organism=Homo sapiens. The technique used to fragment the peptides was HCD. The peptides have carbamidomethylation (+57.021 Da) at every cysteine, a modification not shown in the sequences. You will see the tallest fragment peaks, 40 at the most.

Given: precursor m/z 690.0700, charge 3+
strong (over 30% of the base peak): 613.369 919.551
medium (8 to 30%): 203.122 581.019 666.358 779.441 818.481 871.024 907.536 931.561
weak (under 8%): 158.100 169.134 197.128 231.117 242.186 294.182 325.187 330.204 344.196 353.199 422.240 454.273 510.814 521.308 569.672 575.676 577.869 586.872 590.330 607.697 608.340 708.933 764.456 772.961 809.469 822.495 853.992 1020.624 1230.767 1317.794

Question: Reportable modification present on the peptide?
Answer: Modifications to report: none.

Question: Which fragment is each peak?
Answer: 666.358 y6; 779.441 y7 +L; 907.536 y8 +K; 454.273 y8++; 1020.624 y9 +I; 510.814 y9++; 1230.767 y11 +PL; 1317.794 y12 +S; 708.933 y13++ +V; 772.961 y14++ +Q; 822.495 y15++ +V; 871.024 y16++ +P; 581.019 y16+++; 919.551 y17++ +P; 613.369 y17+++; 231.117 b2 +MV; 764.456 y14-NH3++; 203.122 a2; 169.134 int(VP-CO); 197.128 int(VP); 242.186 int(IK); 294.182 int(VPP); 325.187 int(PVQ); 422.240 int(PPVQ); 521.308 int(PPVQV); 608.340 int(PPVQVS)

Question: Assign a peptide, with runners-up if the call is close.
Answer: {"MVPPVQVSPLIKLGRYSAL": "90%"}